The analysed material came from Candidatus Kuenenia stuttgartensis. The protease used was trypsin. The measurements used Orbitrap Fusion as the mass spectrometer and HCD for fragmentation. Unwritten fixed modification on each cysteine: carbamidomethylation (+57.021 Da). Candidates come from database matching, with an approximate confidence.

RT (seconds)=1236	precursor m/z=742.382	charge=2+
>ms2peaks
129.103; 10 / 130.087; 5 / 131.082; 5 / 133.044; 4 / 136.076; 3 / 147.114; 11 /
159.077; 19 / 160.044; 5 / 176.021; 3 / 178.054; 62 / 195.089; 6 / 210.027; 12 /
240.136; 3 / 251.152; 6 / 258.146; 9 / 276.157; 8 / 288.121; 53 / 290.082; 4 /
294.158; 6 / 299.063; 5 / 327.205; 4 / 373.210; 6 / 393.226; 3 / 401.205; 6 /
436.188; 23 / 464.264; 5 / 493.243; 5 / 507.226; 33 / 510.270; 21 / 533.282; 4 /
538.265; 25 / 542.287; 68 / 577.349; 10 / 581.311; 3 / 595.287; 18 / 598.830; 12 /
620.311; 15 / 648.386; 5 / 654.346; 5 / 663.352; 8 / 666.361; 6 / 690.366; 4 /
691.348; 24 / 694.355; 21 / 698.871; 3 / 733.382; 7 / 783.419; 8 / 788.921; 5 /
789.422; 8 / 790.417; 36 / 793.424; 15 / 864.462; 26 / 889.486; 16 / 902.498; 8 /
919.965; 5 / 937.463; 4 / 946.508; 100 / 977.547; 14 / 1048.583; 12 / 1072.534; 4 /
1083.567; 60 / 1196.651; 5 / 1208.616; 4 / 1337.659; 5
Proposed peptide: SAEIHGVVAIACEK
Conf.: 0.99
Chemical formula: C63H106N18O21S
Monoisotopic mass: 1482.7501 Da
Explained intensity: 82%
Organism: Kuenenia stuttgartiensis
Observed mass: 1482.749 Da
Residues the ladder does not order: none
Annotated peaks: y1 at 147.114, y2 at 276.157, y3 at 436.188, y4 at 507.226, y5 at 620.311, y6 at 691.348, y7 at 790.417, y8 at 889.486, y9 at 946.508, y10 at 1083.567, y10++ at 542.287, y11 at 1196.651, y11++ at 598.830, y12++ at 663.352, y13++ at 698.871, b2 at 159.077, b3 at 288.121, b4 at 401.205, b5 at 538.265, b6 at 595.287, b7 at 694.355, b8 at 793.424, b9 at 864.462, b10 at 977.547, b11 at 1048.583, b12 at 1208.616, b13 at 1337.659, y1-H2O at 129.103, y1-NH3 at 130.087, y2-H2O at 258.146, y10-H2O++ at 533.282, y12-H2O++ at 654.346, a2 at 131.082, a4 at 373.210, a5 at 510.270, a7 at 666.361, precursor-H2O++ at 733.382, HG internal at 195.089, IH internal at 251.152, CE internal at 290.082, HGV internal at 294.158, GVVA internal at 327.205, HGVV internal at 393.226, imm. C(cam) at 133.044